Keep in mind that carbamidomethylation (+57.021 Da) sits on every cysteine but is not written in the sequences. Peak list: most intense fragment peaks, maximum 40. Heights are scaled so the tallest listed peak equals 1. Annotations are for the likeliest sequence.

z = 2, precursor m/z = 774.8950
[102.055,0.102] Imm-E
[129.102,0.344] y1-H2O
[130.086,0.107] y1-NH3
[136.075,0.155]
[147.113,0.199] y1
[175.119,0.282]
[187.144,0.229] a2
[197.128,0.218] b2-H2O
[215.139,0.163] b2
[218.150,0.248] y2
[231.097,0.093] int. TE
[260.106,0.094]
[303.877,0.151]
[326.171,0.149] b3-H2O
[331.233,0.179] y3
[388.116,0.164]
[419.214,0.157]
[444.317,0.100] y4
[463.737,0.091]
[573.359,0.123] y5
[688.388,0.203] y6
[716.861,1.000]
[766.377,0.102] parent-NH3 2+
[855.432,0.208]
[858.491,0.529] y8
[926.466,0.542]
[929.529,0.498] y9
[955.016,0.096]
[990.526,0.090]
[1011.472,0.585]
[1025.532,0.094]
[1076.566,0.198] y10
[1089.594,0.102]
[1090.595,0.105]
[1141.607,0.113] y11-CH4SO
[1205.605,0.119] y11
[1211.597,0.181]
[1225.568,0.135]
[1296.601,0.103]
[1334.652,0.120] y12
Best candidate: LTEEM[Oxidation]AGLDEIIAK (prob. 99%)
Mods: oxidation on M5
Chemical formula: C66H113N15O25S
Monoisotopic mass: 1547.7753 Da
Mass error: +0.1 ppm
Neutral mass: 1547.775 Da
Cleavage: one end was not made by the enzyme

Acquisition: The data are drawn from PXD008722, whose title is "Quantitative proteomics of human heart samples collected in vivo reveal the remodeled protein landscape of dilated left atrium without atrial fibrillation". The origin of the sample is Homo sapiens. Recorded for this sample: material: right atrium biopsy; clinical group: mitral valve regurgitation; fraction: 8. Digestion: trypsin. Acquisition details: instrument Q Exactive, fragmentation HCD.